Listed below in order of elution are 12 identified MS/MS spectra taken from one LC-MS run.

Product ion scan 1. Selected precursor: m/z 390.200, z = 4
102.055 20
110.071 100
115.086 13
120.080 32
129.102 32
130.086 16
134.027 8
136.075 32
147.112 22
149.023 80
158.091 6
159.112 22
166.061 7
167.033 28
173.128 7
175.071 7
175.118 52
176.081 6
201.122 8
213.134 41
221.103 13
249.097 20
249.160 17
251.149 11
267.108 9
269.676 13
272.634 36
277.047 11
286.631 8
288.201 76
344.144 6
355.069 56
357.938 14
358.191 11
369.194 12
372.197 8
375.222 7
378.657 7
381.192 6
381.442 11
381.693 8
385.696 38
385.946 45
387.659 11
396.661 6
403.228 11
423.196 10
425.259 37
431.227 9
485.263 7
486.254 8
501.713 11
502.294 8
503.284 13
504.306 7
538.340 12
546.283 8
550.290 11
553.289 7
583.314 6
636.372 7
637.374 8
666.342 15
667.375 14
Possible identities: {"EHSVHDSVELHLR": 0.99}
Modifications: none; Calculated mass: 1556.7696 Da; Backbone bonds with an ion: 8 of 12; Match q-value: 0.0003
Assigned peaks: 102.055 a1, 110.071 imm. H, 158.091 y1-17, 175.118 y1, 213.134 y3^2+, 249.097 b2-18, 251.149 int. LH, 267.108 b2, 269.676 y4^2+, 286.631 b5-18^2+, 288.201 y2, 344.144 b6-18^2+, 357.938 y12^4+, 358.191 y12^4+ 13C, 369.194 y9^3+, 385.696 prec-18^4+, 385.946 prec-18^4+ 13C, 387.659 b7-18^2+, 396.661 b7^2+, 425.259 y3, 431.227 y11^3+, 501.713 b9-18^2+, 538.340 y4, 553.289 y9^2+

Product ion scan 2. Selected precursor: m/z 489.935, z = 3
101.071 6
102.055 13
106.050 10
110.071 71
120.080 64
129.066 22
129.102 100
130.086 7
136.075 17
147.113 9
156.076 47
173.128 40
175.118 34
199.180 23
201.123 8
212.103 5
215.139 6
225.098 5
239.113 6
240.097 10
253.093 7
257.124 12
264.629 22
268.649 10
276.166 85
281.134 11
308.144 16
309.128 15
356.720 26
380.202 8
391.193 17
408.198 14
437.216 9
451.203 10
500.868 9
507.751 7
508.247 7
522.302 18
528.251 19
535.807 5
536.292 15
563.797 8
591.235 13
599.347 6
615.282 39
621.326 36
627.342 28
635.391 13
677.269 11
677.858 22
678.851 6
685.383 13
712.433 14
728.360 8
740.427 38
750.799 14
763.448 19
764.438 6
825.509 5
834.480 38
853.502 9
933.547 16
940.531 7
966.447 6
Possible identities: {"LIDREIISHDTR": 0.99}
Modifications: none; Calculated mass: 1466.7841 Da; Backbone bonds with an ion: 9 of 11; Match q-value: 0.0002
Assigned peaks: 102.055 imm. E, 110.071 imm. H, 175.118 y1, 199.180 a2, 264.629 y4^2+, 276.166 y2, 308.144 y5^2+, 391.193 y3, 528.251 y4, 563.797 y9^2+, 599.347 a5, 615.282 y5, 627.342 b5, 677.858 y11^2+, 712.433 a6, 728.360 y6, 740.427 b6, 853.502 b7, 940.531 b8
Probably co-isolated: VKGGGHVAQIYAIR/3 at m/z 490.28, with 522.302 y4, 536.292 b6, 763.448 y6, 834.480 y7, 933.547 y8

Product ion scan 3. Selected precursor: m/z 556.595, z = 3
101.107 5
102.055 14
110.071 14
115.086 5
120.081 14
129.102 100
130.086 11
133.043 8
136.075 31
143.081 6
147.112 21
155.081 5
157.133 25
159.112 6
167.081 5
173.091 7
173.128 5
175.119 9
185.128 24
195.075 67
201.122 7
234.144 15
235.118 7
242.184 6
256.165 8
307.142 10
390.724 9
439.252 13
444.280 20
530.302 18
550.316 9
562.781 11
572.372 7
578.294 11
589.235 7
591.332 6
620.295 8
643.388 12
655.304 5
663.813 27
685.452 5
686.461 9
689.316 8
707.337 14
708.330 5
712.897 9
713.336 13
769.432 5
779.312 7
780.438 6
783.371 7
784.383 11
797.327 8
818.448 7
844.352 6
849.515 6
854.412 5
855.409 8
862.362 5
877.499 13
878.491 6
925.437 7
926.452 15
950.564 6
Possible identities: {"KGNC(cam)EVSSVEGTLC(cam)K": 0.90}
Modifications: carbamidomethylation on C4 and carbamidomethylation on C14; Calculated mass: 1666.7655 Da; Backbone bonds with an ion: 6 of 14; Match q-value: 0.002
Assigned peaks: 101.107 a1, 102.055 imm. E, 129.102 y1-18, 130.086 y1-17, 133.043 imm. C(cam), 147.112 y1, 307.142 y2, 578.294 y5, 589.235 b5, 707.337 y6, 844.352 b8-18, 862.362 b8

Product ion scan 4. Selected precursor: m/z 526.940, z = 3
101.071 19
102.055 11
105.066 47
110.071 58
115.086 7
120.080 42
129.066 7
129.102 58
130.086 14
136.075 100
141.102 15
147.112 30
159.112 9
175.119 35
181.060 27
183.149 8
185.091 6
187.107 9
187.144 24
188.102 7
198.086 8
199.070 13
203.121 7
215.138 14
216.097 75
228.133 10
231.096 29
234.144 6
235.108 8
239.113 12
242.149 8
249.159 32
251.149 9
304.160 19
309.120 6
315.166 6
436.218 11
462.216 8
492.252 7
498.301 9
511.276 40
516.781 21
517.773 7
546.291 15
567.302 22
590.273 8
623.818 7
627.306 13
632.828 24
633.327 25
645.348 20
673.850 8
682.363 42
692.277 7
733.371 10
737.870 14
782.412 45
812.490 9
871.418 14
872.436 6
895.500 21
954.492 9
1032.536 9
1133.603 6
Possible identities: {"SQVMTHLHVIEER": 0.99}
Modifications: none; Calculated mass: 1577.7984 Da; Backbone bonds with an ion: 10 of 12; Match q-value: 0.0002
Assigned peaks: 101.071 imm. Q, 102.055 imm. E, 110.071 imm. H, 175.119 y1, 188.102 a2, 198.086 b2-18, 199.070 b2-17, 216.097 b2, 304.160 y2, 315.166 b3, 516.781 y8^2+, 546.291 y4, 567.302 y9^2+, 623.818 y10-18^2+, 632.828 y10^2+, 633.327 y10^2+ 13C, 645.348 y5, 673.850 y11-17^2+, 682.363 y11^2+, 737.870 y12-17^2+, 782.412 y6, 895.500 y7, 1133.603 y9

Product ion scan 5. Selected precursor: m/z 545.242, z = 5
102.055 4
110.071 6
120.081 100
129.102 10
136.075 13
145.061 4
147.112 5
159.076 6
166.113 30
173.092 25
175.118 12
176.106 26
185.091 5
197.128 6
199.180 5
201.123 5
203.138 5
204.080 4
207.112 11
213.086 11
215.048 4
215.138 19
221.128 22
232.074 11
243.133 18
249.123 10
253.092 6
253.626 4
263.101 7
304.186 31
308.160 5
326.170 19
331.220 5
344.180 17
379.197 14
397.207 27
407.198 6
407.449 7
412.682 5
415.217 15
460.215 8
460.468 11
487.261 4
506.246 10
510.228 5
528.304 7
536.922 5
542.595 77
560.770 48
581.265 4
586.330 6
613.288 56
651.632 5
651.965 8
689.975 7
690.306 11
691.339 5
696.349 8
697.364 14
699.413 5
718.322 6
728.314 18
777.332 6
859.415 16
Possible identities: {"FTGSFDDDPDPHRDPYGEEVDRR": 0.99}
Modifications: none; Calculated mass: 2721.1692 Da; Backbone bonds with an ion: 10 of 22; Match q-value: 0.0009
Assigned peaks: 102.055 imm. E, 110.071 imm. H, 120.081 imm. F, 136.075 imm. Y, 145.061 int. GS, 159.076 int. TG, 166.113 y2^2+, 175.118 y1, 185.091 int. DP-28, 213.086 int. DP, 221.128 a2, 249.123 b2, 263.101 int. FD, 331.220 y2, 506.246 int. DPHR, 542.595 y13^3+, 560.770 y9^2+, 613.288 y15^3+, 651.632 y16^3+, 651.965 y16^3+ 13C, 689.975 y17^3+, 690.306 y17^3+ 13C, 718.322 int. PDPHRD, 728.314 y18^3+, 777.332 y19^3+

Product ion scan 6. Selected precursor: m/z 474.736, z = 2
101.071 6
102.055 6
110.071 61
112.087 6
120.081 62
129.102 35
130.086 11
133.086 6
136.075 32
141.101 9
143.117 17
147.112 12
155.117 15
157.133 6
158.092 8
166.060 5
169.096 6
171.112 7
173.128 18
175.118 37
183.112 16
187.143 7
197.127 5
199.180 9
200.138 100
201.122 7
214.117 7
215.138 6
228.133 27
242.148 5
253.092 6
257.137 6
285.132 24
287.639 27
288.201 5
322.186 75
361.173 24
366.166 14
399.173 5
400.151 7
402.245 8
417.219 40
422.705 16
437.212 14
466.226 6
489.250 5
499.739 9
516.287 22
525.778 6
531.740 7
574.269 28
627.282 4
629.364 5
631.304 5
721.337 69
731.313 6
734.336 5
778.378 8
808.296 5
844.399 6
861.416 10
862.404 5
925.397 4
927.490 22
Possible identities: {"NIFHDFR": 0.99}
Modifications: none; Calculated mass: 947.4613 Da; Backbone bonds with an ion: 5 of 6; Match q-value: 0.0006
Assigned peaks: 110.071 imm. H, 112.087 imm. R-17, 120.081 imm. F, 158.092 y1-17, 175.118 y1, 200.138 a2, 228.133 b2, 253.092 int. HD, 257.137 int. FH-28, 285.132 int. FH, 287.639 y4^2+, 322.186 y2, 361.173 y5^2+, 437.212 y3, 466.226 prec-17^2+, 574.269 y4, 627.282 b5, 721.337 y5

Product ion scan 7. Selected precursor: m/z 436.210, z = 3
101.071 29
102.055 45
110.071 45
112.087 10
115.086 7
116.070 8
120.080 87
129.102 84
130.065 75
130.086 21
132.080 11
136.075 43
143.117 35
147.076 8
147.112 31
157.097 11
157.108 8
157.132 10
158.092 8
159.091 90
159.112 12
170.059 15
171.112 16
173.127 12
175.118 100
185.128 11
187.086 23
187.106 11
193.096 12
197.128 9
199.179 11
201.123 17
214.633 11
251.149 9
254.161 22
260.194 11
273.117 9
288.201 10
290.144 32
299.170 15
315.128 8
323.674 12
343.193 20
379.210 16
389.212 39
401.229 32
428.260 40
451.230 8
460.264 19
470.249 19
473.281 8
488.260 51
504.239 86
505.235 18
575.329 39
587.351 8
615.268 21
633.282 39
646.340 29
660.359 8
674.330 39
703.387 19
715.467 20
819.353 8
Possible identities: {"RPFSWEDVDR": 0.99}
Modifications: none; Calculated mass: 1305.6102 Da; Backbone bonds with an ion: 8 of 9; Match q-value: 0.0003
Assigned peaks: 102.055 imm. E, 112.087 imm. R-17, 120.080 imm. F, 157.108 y1-18, 158.092 y1-17, 159.091 imm. W, 175.118 y1, 254.161 b2, 273.117 y2-17, 290.144 y2, 389.212 y3, 401.229 b3, 460.264 a4, 470.249 b4-18, 488.260 b4, 504.239 y4, 615.268 y5-18, 633.282 y5, 646.340 a5, 674.330 b5, 819.353 y6

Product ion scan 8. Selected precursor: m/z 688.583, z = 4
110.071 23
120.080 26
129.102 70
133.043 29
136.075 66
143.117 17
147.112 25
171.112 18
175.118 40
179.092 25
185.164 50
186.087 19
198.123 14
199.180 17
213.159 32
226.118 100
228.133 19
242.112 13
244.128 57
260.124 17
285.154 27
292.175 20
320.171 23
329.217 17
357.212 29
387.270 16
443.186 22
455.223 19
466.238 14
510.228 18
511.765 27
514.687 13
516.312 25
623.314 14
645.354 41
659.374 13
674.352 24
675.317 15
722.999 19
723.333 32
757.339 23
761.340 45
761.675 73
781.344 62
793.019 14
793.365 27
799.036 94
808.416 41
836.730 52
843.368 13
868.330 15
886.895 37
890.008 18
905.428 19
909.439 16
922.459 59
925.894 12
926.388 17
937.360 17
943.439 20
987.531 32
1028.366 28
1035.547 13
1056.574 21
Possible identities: {"GSVILDSGHLSTASSSDDLKGEEGSFR": 0.99}
Modifications: none; Calculated mass: 2750.2995 Da; Backbone bonds with an ion: 12 of 26; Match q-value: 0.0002
Assigned peaks: 110.071 imm. H, 120.080 imm. F, 175.118 y1, 226.118 b3-18, 242.112 int. STA-18, 244.128 b3, 260.124 int. STA, 329.217 a4, 357.212 b4, 455.223 y8^2+, 466.238 y4, 511.765 y9^2+, 722.999 y21^3+, 723.333 y21^3+ 13C, 757.339 y14^2+, 761.340 y22^3+, 761.675 y22^3+ 13C, 781.344 y7, 799.036 y23^3+, 836.730 y24^3+, 886.895 y17^2+, 909.439 y8, 943.439 y18^2+

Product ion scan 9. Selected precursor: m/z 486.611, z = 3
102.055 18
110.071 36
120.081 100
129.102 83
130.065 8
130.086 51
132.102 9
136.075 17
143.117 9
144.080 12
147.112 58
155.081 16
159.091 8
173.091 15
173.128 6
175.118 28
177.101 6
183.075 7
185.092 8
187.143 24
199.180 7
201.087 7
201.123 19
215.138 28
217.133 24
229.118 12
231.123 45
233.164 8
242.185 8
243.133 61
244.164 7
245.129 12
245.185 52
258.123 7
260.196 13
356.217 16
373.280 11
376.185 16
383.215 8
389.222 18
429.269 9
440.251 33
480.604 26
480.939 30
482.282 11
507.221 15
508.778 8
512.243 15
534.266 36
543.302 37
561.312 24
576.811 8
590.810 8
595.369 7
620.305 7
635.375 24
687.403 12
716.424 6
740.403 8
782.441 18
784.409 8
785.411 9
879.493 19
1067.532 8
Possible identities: {"EALKHPFFDLLK": 0.99}
Modifications: none; Calculated mass: 1456.8078 Da; Backbone bonds with an ion: 8 of 11; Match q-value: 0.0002
Assigned peaks: 102.055 a1, 110.071 imm. H, 120.081 imm. F, 129.102 y1-18, 130.086 y1-17, 147.112 y1, 173.091 a2, 183.075 b2-18, 187.143 y3^2+, 201.087 b2, 201.123 int. DL-28, 217.133 int. PF-28, 229.118 int. DL, 242.185 y2-18, 245.129 int. PF, 260.196 y2, 373.280 y3, 376.185 int. FDL, 383.215 y6-17^2+, 440.251 y7^2+, 480.604 prec-18^3+, 480.939 prec-18^3+ 13C, 507.221 int. PFFD, 508.778 y8^2+, 534.266 b9-18^2+, 561.312 b5-18, 590.810 b10-18^2+, 620.305 int. PFFDL, 635.375 y5, 782.441 y6, 879.493 y7, 1067.532 b9-18

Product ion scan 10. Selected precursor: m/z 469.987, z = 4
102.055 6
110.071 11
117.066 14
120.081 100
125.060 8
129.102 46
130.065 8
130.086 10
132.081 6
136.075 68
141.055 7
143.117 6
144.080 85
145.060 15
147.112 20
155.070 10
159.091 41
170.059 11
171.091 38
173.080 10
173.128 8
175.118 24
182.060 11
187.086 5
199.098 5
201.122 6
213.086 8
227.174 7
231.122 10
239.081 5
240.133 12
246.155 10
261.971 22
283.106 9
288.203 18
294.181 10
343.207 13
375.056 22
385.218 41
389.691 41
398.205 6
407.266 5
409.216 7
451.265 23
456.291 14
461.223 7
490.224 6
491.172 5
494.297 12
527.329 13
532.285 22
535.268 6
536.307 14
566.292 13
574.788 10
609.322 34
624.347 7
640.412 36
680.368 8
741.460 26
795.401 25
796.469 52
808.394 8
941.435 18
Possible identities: {"RLDFFEKPDYDYLR": 0.99}
Modifications: none; Calculated mass: 1875.9155 Da; Backbone bonds with an ion: 9 of 13; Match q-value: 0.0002
Assigned peaks: 102.055 imm. E, 120.081 imm. F, 136.075 imm. Y, 175.118 y1, 288.203 y2, 385.218 b3, 451.265 y3, 532.285 b4, 535.268 y8^2+, 566.292 y4, 574.788 b9^2+, 808.394 b6, 941.435 y7

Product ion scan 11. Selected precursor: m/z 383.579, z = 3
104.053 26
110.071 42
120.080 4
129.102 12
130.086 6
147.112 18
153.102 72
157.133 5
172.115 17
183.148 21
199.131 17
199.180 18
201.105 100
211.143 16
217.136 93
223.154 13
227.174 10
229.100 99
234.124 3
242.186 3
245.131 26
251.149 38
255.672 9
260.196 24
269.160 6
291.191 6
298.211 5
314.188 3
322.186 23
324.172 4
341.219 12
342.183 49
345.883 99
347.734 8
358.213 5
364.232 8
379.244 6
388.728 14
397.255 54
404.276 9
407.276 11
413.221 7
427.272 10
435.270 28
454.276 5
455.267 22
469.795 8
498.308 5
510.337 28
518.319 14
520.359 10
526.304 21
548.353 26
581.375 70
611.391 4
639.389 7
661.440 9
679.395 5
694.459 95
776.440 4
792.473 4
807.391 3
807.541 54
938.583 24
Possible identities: {"LPMILALHLK": 0.99}
Modifications: none; Calculated mass: 1147.7151 Da; Backbone bonds with an ion: 9 of 9; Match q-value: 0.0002
Assigned peaks: 104.053 imm. M, 110.071 imm. H, 129.102 y1-18, 130.086 y1-17, 147.112 y1, 183.148 a2, 199.131 y3^2+, 199.180 int. IL-28, 201.105 int. PM-28, 211.143 b2, 217.136 int. MI-28, 223.154 int. LH-28, 227.174 int. IL, 229.100 int. PM, 242.186 y2-18, 245.131 int. MI, 251.149 int. LH, 255.672 y4^2+, 260.196 y2, 291.191 y5^2+, 298.211 int. ILA, 314.188 a3, 322.186 int. ALH, 324.172 b3-18, 342.183 b3, 345.883 y9^3+, 347.734 y6^2+, 358.213 int. MIL, 364.232 int. LHL, 379.244 y3-18, 397.255 y3, 404.276 y7^2+, 427.272 a4, 435.270 int. LALH, 455.267 b4, 469.795 y8^2+, 510.337 y4, 518.319 y9^2+, 526.304 int. PMILA, 581.375 y5, 611.391 a6, 639.389 b6, 694.459 y6, 807.541 y7, 938.583 y8

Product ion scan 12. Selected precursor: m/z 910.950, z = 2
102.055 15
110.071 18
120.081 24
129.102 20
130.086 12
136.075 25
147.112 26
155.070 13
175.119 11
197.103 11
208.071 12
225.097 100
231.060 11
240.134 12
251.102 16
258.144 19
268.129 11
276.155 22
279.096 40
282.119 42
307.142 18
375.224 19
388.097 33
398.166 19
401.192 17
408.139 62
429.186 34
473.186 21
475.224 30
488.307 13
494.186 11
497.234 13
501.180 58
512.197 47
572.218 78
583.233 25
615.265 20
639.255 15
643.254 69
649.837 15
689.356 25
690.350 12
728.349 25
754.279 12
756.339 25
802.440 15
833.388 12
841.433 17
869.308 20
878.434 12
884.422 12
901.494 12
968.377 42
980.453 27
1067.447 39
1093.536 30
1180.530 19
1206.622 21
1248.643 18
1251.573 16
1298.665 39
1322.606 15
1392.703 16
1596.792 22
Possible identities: {"SHGFWLLFDDDIVEK": 0.99}
Modifications: none; Calculated mass: 1819.8781 Da; Backbone bonds with an ion: 11 of 14; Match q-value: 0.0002
Assigned peaks: 102.055 imm. E, 110.071 imm. H, 120.081 imm. F, 129.102 y1-18, 130.086 y1-17, 147.112 y1, 197.103 a2, 225.097 b2, 258.144 y2-18, 276.155 y2, 282.119 b3, 375.224 y3, 401.192 a4, 429.186 b4, 488.307 y4, 615.265 b5, 728.349 b6, 833.388 y7, 841.433 b7, 980.453 y8, 1093.536 y9, 1206.622 y10, 1392.703 y11, 1596.792 y13

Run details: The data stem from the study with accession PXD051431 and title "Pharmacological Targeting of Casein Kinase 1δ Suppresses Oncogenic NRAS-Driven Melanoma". The sample was obtained from Homo sapiens. Conditions of this sample: material: cells; treatment: bait: FLAG-S-USP46; extract: tandem affinity purification (anti-FLAG then S-protein). Digestion of the proteins employed trypsin. Peptides were fragmented with HCD and the spectra were recorded on Q Exactive.